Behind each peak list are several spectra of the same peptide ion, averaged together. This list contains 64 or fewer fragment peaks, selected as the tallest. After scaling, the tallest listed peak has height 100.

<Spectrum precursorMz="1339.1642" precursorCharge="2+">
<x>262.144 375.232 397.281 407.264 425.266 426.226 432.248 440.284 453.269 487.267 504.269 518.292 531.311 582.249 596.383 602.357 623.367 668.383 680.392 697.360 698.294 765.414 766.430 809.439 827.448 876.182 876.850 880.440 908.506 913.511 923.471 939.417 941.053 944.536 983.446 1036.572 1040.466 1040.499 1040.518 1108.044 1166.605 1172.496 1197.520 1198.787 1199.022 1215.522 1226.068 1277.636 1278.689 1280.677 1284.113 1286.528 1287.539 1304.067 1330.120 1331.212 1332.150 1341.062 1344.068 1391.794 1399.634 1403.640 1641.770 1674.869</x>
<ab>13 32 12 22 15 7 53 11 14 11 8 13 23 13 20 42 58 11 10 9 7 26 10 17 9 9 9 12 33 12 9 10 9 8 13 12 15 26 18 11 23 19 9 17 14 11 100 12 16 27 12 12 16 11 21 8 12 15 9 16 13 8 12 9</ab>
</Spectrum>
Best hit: ILPEGIGEVQEIIDMC(cam)DYAVGLSR
Confidence: 99%
Not ruled out: none in contention
Formula: C116H189N29O39S2; Calculated mass: 2676.3139 Da; Matched intensity: 55%; Bond coverage: 17 of 23
Ions assigned: y2 (262.144); y3 (375.232); a4 (425.266); y4 (432.248); b4 (453.269); y5 (531.311); y6 (602.357); b6 (623.367); b7 (680.392); y7 (765.414); y7 13C (766.430); b8 (809.439); y8 (880.440); b9 (908.506); b10 (1036.572); y9 (1040.499); y22++ (1226.068); b12 (1278.689); y11 (1286.528); y11 13C (1287.539); prec-H2O++ (1330.120); b13 (1391.794); y12 (1399.634); y14 (1641.770)

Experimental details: The sample was prepared from Zea mays. Tandem mass spectra were obtained by CID.